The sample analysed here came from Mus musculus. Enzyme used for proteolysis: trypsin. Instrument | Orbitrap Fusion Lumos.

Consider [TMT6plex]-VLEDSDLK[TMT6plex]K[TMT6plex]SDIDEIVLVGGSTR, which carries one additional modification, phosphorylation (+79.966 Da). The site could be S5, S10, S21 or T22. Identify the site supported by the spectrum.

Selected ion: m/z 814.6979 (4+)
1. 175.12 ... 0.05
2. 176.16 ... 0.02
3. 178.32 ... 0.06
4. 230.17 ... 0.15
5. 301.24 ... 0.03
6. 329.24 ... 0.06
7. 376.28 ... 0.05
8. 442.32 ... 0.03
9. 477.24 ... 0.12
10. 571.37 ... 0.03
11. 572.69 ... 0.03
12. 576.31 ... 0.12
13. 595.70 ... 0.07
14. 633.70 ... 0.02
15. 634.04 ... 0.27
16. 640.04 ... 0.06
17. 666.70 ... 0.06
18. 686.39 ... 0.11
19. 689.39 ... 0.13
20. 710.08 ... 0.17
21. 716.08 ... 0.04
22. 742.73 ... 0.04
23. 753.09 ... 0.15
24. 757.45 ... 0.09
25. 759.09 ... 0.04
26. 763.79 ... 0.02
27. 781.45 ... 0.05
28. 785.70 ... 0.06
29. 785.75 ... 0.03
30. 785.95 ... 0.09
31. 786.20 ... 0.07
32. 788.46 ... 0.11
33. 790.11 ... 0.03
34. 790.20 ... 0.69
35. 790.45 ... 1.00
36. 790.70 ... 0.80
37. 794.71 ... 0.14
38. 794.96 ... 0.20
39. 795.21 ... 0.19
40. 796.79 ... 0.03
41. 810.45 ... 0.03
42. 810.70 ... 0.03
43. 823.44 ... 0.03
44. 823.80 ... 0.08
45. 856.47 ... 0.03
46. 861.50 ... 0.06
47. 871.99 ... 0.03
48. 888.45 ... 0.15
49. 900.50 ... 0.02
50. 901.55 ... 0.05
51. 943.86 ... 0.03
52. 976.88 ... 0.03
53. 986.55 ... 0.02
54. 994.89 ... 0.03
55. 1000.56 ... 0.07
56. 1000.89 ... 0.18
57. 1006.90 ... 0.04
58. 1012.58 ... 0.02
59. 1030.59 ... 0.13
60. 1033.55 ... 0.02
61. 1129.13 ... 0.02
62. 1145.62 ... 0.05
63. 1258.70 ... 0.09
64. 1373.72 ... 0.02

b9^3+ at 572.69, y17^3+ at 790.11 and b6 at 888.45 will fit S10 but will not fit S5. The observation of y5 at 477.24, y7 at 689.39 and y10 at 1030.59 is consistent with S10 and inconsistent with S21. The signal assigned to y5 at 477.24, y7 at 689.39 and y10 at 1030.59 is compatible with S10 and not with T22. Modification site S10, peptide [TMT6plex]-VLEDSDLK[TMT6plex]K[TMT6plex]S[Phospho]DIDEIVLVGGSTR.

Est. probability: 0.98
What each peak is:
p-H3PO4^4+ isotope	790.45
p-H3PO4^4+ 2nd isotope	790.70
p-H3PO4^4+	790.20
tag ion	230.17
b6	888.45
y10	1030.59
y7	689.39
y5	477.24
y6	576.31
b4	686.39
y8	788.46
y12	1258.70
b1	329.24
b11^3+	666.70
y11	1145.62
y1	175.12
y9	901.55
b13^3+	742.73
b16^3+	856.47
b2	442.32
b14^3+	785.75
a1	301.24
b15^3+	823.44
p-NH3^4+	810.45
p-NH3^4+ isotope	810.70
b3	571.37
y17^3+	790.11
b9^3+	572.69
y13	1373.72
y10-H2O	1012.58
b14-H3PO4^2+	1129.13
y15-H3PO4^2+	900.50